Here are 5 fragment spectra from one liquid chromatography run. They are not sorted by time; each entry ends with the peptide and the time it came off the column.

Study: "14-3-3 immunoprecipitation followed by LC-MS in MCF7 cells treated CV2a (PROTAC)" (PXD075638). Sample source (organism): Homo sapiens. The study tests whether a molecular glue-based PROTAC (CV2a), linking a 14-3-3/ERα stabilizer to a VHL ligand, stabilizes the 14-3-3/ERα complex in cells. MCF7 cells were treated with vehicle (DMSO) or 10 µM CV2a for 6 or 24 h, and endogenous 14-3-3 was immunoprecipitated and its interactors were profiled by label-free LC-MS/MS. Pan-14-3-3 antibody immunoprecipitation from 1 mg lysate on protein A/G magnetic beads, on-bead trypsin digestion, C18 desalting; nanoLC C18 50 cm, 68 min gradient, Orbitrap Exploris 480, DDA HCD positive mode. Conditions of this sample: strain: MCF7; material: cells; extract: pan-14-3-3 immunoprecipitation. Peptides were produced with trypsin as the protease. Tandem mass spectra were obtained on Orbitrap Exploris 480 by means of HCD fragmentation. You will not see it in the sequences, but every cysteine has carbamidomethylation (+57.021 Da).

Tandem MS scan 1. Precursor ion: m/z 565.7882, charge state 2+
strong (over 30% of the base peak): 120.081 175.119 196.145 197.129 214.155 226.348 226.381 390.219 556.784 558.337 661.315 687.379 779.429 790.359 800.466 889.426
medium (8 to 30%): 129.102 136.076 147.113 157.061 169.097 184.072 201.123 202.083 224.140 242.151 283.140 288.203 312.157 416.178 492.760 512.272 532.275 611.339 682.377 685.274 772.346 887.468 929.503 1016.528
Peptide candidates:
1. QLVEEELDR	99%
Peaks accounted for:
| m/z | ion |
|---|---|
| 175.119 | y1+ |
| 214.155 | a2+ |
| 224.140 | b2-H2O+ |
| 242.151 | b2+ |
| 532.275 | y4+ |
| 556.784 | precursor-H2O++ |
| 661.315 | y5+ |
| 772.346 | y6-H2O+ |
| 790.359 | y6+ |
| 889.426 | y7+ |
Retention time: 46.8 min

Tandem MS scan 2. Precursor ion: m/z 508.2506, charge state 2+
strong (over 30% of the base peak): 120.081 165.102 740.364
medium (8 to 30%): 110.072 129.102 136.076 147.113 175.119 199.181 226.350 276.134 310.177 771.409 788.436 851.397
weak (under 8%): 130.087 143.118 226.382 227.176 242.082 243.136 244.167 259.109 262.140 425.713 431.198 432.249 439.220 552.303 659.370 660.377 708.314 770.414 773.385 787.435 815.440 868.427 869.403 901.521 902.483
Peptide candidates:
1. FQGMLEYK	99%
Peaks accounted for:
| m/z | ion |
|---|---|
| 120.081 | F immonium |
| 129.102 | y1-H2O+ |
| 130.087 | y1-NH3+ |
| 136.076 | Y immonium |
| 147.113 | y1+ |
| 243.136 | int(LE) |
| 259.109 | b2-NH3+ |
| 276.134 | b2+ |
| 310.177 | y2+ |
| 425.713 | y7-H2O++ |
| 431.198 | int(GMLE) |
| 439.220 | y3+ |
| 552.303 | y4+ |
| 740.364 | y6+ |
| 851.397 | y7-NH3+ |
| 868.427 | y7+ |
Retention time: 39.9 min

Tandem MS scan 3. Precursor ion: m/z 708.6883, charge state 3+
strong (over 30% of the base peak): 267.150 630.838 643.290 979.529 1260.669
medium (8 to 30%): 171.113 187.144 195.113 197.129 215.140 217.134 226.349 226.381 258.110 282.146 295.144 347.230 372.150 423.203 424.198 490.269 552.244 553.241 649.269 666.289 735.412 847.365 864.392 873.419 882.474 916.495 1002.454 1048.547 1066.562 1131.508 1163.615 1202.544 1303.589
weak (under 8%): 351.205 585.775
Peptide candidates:
1. FFQENPTPPSPFGSMITVK	99%
Peaks accounted for:
| m/z | ion |
|---|---|
| 187.144 | int(IT-CO) |
| 195.113 | int(PP) |
| 197.129 | int(IT-H2O) |
| 215.140 | int(IT) |
| 258.110 | int(QE) |
| 267.150 | a2+ |
| 282.146 | int(PPS) |
| 295.144 | b2+ |
| 347.230 | y3+ |
| 372.150 | int(QEN) |
| 423.203 | b3+ |
| 490.269 | y9++ |
| 552.244 | b4+ |
| 630.838 | y12++ |
| 649.269 | b5-NH3+ |
| 666.289 | b5+ |
| 735.412 | y7+ |
| 847.365 | b7-NH3+ |
| 864.392 | b7+ |
| 882.474 | y8+ |
| 979.529 | y9+ |
| 1048.547 | y10-H2O+ |
| 1066.562 | y10+ |
| 1163.615 | y11+ |
| 1260.669 | y12+ |
Retention time: 72.4 min

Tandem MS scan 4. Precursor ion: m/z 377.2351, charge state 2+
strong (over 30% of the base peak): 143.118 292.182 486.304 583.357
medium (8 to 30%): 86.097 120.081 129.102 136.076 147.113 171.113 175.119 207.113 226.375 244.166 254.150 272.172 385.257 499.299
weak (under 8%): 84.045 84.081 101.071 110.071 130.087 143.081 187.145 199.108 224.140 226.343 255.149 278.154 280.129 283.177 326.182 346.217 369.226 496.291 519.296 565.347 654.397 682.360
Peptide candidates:
1. VAPTIPR	99%
Peaks accounted for:
| m/z | ion |
|---|---|
| 86.097 | L/I immonium |
| 143.118 | a2+ |
| 171.113 | b2+ |
| 175.119 | y1+ |
| 199.108 | int(PT) |
| 255.149 | y2-NH3+ |
| 272.172 | y2+ |
| 283.177 | y5-H2O++ |
| 292.182 | y5++ |
| 385.257 | y3+ |
| 486.304 | y4+ |
| 565.347 | y5-H2O+ |
| 583.357 | y5+ |
| 654.397 | y6+ |
Retention time: 21.4 min

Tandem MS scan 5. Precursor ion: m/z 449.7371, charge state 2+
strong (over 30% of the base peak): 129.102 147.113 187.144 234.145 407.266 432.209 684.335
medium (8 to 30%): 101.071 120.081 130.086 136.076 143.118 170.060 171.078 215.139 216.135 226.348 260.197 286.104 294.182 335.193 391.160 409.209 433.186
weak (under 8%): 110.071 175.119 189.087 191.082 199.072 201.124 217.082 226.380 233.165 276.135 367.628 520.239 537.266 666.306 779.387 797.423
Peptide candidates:
1. TLFQDFK	99%
Peaks accounted for:
| m/z | ion |
|---|---|
| 101.071 | Q immonium |
| 120.081 | F immonium |
| 129.102 | y1-H2O+ |
| 130.086 | y1-NH3+ |
| 147.113 | y1+ |
| 187.144 | a2+ |
| 215.139 | b2+ |
| 276.135 | int(FQ) |
| 294.182 | y2+ |
| 391.160 | int(FQD) |
| 409.209 | y3+ |
| 520.239 | y4-NH3+ |
| 537.266 | y4+ |
| 684.335 | y5+ |
| 797.423 | y6+ |
Retention time: 46.8 min